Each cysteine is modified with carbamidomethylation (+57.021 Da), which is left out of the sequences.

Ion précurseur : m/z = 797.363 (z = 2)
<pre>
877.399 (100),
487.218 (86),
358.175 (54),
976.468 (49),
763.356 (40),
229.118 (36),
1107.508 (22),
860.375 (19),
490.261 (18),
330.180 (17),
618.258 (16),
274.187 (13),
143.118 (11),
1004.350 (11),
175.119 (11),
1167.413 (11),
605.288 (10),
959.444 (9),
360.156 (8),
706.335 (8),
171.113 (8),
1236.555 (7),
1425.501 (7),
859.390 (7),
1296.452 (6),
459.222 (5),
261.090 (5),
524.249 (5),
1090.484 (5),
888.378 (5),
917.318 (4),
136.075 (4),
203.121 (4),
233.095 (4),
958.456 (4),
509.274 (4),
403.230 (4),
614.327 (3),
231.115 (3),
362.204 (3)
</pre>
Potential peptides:
* (pyro)-QFVEMVNGTDSEVR, probability 99%
Modifications: cyclisation to pyroglutamate on the N-terminus | Theoretical neutral mass: 1592.7141 Da | Intensity explained: 87% | Bond coverage: 11 of 13 | Source protein: Ran-binding protein 10 (RANBP10, Q6VN20) | Protein's organism: Homo sapiens | Observed mass: 1592.711 Da | Stretches of unproven order: Q1-V3
Labelled peaks: 877.40: y8, 487.22: b4, 358.18: b3, 976.47: y9, 763.36: y7, 229.12: int. VE, 1107.51: y10, 860.38: y8-NH3, 490.26: y4, 330.18: a3, 618.26: b5, 274.19: y2, 175.12: y1, 605.29: y5, 959.44: y9-NH3, 360.16: int. VEM, 706.34: y6, 1236.56: y11, 859.39: y8-H2O, 459.22: a4, 261.09: int. EM, 1090.48: y10-NH3, 233.10: int. EM-CO, 958.46: y9-H2O, 403.23: y3, 231.12: a2

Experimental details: The material is from Homo sapiens. Digestion of the proteins employed trypsin. For these spectra the fragmentation method was HCD.